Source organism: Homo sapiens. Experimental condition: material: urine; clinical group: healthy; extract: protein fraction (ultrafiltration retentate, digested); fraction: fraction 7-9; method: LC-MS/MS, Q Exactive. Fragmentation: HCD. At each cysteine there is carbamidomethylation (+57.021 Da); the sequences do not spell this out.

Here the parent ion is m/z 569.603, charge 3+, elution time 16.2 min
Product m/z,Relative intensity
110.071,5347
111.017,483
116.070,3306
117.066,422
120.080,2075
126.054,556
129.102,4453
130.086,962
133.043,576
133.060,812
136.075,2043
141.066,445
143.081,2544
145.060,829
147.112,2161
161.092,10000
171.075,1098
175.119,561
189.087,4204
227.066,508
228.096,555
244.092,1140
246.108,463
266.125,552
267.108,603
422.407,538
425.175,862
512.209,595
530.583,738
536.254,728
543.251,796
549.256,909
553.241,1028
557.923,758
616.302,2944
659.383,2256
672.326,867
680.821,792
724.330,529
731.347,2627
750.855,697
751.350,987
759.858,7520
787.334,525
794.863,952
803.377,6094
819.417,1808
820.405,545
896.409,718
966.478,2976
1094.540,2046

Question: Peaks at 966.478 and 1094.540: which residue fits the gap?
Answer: The observed gap, 128.062, agrees with the residue mass of glutamine (Q), 128.059.

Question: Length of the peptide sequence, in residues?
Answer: Its length is 15 residues.

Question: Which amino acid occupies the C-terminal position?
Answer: The residue is lysine (K).

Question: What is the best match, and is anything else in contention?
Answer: TSGTEHQFCGGRLEK, probability 99%

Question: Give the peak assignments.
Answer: 110.071: imm(H); 117.066: int(SG-28); 120.080: imm(F); 129.102: y1-18; 130.086: y1-17; 133.043: imm(C(cam)); 145.060: int(SG); 147.112: y1; 161.092: a2; 171.075: b2-18; 189.087: b2; 228.096: b3-18; 246.108: b3; 266.125: int(HQ); 267.108: int(EH); 425.175: int(GTEH); 616.302: y10^2+; 659.383: y6; 680.821: y11^2+; 731.347: y12^2+; 750.855: y13-18^2+; 751.350: y13-17^2+; 759.858: y13^2+; 794.863: y14-17^2+; 803.377: y14^2+; 819.417: y7; 966.478: y8; 1094.540: y9

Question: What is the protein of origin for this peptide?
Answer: Procollagen C-endopeptidase enhancer 1 (PCOLCE, Q15113), residues 151 to 165.